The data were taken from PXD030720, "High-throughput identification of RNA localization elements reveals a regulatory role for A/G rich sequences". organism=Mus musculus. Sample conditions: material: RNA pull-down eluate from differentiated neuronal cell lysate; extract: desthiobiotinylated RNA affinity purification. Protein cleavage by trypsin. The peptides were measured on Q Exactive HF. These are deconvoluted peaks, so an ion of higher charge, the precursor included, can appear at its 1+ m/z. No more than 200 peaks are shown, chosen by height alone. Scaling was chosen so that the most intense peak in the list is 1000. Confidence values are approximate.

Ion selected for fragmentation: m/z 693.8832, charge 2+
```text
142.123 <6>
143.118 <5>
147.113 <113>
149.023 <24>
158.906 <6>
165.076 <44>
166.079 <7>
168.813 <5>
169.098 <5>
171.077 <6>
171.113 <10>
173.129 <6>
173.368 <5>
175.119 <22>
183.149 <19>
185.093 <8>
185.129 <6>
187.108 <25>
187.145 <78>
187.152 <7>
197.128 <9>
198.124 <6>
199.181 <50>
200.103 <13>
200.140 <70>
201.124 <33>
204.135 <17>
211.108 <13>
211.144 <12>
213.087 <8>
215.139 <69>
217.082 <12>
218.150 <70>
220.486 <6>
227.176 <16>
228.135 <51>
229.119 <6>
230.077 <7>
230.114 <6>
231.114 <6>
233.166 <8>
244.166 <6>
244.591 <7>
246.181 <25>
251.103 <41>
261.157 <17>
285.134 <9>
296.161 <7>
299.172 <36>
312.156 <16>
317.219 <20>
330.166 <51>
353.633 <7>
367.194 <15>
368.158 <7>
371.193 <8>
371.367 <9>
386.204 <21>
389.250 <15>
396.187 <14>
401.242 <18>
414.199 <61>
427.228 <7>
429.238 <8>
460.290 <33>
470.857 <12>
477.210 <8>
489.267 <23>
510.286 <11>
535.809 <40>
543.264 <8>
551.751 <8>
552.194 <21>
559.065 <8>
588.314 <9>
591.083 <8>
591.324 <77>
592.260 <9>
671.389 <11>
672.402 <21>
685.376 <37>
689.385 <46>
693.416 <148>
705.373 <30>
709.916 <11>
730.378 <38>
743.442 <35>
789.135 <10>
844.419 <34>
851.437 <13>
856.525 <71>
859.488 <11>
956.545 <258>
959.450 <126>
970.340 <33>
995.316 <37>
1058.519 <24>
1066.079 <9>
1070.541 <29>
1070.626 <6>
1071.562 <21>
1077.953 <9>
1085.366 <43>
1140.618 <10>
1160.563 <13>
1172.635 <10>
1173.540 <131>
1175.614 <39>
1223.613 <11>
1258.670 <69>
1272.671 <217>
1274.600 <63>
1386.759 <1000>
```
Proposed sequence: KSTNPGISIGDVAK
How sure: very high
Chemical formula: C59H103N17O21
Calculated monoisotopic mass: 1385.7514 Da
Explained intensity: 44%
Bond coverage: 8 of 13
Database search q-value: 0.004
Protein match: High mobility group protein B3 (Hmgb3, O54879)
Residues: 112-125
Organism: Mus musculus
Measured neutral mass: 1385.752 Da
Peptide ends: one end was not made by the enzyme
Ion assignments: 147.113 is y1+, 198.124 is b2-H2O+, 200.140 is y2-H2O+, 201.124 is y2-NH3+, 218.150 is y2+, 299.172 is b3-H2O+, 317.219 is y3+, 414.199 is b4-NH3+, 489.267 is y5+, 685.376 is precursor-NH3++, 689.385 is y7+, 859.488 is y9+, 956.545 is y10+, 1070.541 is b11+, 1258.670 is y13+, 1386.759 is precursor+